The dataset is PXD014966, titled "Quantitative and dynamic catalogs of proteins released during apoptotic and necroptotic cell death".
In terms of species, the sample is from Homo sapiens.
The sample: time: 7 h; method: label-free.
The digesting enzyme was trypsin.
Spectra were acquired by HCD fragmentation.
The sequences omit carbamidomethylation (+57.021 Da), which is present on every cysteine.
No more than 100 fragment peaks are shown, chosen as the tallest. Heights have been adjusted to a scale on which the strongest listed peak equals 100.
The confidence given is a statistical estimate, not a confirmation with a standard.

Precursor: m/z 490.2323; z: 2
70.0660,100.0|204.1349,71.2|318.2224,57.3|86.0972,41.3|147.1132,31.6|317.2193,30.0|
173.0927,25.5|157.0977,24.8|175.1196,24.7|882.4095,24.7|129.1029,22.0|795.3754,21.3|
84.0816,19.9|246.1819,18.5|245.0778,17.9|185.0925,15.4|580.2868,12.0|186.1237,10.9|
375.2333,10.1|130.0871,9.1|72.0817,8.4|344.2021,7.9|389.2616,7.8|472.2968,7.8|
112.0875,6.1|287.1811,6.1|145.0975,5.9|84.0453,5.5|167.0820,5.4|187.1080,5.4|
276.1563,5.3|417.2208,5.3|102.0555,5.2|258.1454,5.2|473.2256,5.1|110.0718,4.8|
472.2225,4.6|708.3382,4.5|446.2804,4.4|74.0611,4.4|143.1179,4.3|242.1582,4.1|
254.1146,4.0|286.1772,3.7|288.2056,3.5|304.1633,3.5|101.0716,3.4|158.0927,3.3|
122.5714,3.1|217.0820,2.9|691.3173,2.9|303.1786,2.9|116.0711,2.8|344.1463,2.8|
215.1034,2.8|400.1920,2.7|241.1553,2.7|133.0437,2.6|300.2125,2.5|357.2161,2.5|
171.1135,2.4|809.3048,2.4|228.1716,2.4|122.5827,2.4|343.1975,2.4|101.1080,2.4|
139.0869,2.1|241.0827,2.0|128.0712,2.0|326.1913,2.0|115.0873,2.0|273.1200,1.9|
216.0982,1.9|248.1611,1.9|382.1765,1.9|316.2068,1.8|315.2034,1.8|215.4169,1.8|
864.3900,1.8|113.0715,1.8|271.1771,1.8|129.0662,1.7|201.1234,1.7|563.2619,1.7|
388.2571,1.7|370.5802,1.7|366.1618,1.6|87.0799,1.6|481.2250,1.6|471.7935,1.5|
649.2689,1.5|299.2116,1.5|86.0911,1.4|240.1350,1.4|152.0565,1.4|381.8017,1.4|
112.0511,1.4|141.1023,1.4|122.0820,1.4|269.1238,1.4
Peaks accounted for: 175.1196: y1+ +R, 303.1786: y2+ +Q, 417.2208: y3+ +N, 580.2868: y4+ +Y, 708.3382: y5+ +Q, 795.3754: y6+ +S, 882.4095: y7+ +S, 185.0925: b2+ +PS, 158.0927: y1-NH3+, 400.1920: y3-NH3+, 563.2619: y4-NH3+, 691.3173: y5-NH3+, 864.3900: y7-H2O+, 167.0820: b2-H2O+, 254.1146: b3-H2O+, 382.1765: b4-H2O+, 157.0977: a2+, 481.2250: precursor-H2O++, 70.0660: imm P, 84.0453: imm Q-NH3, 101.0716: imm Q, 112.0875: imm R-NH3
Candidates:
#1 PSSQYNQR | 99%
Modified residues: none
Chemical formula: C40H62N14O15
Calculated monoisotopic mass: 978.4519 Da
Cleavages seen: 7 of 7
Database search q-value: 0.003
Organism: Homo sapiens